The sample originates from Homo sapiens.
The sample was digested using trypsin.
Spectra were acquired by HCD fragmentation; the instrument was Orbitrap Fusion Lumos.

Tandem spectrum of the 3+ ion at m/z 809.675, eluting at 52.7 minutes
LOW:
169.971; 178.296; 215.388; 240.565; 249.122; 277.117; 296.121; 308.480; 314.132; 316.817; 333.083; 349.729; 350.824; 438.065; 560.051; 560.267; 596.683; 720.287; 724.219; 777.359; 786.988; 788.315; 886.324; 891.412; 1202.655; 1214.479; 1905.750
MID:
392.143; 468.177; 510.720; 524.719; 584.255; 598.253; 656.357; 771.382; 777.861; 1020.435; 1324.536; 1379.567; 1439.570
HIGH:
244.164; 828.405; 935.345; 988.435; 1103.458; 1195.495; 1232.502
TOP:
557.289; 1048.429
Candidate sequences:
  DSAQRDDM[+15.9949]IFEDC[+57.0215]GDVPSEPK (0.99)
Modifications: oxidation on M8 and carbamidomethylation on C13
Intensity explained: 82%
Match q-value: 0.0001
Protein match: Sodium/potassium-transporting ATPase subunit beta-1 (ATP1B1, P05026)
Labelled peaks:
| m/z | ion |
|---|---|
| 244.16 | y2 |
| 249.12 | internal FE-CO |
| 277.12 | internal FE |
| 296.12 | internal PSE-H2O |
| 314.13 | internal PSE |
| 333.08 | internal DC[+57.0215]G |
| 392.14 | internal FED |
| 468.18 | b8²⁺ |
| 524.72 | b9²⁺ |
| 557.29 | y5 |
| 598.25 | b10²⁺ |
| 656.36 | y6 |
| 720.29 | b12²⁺ |
| 771.38 | y7 |
| 788.32 | b7 |
| 828.41 | y8 |
| 886.32 | b15²⁺ |
| 935.35 | b8 |
| 988.44 | y9 |
| 1020.44 | a9 |
| 1048.43 | b9 |
| 1103.46 | y10 |
| 1195.50 | b10 |
| 1232.50 | y11 |
| 1324.54 | b11 |
| 1379.57 | y12 |
| 1439.57 | b12 |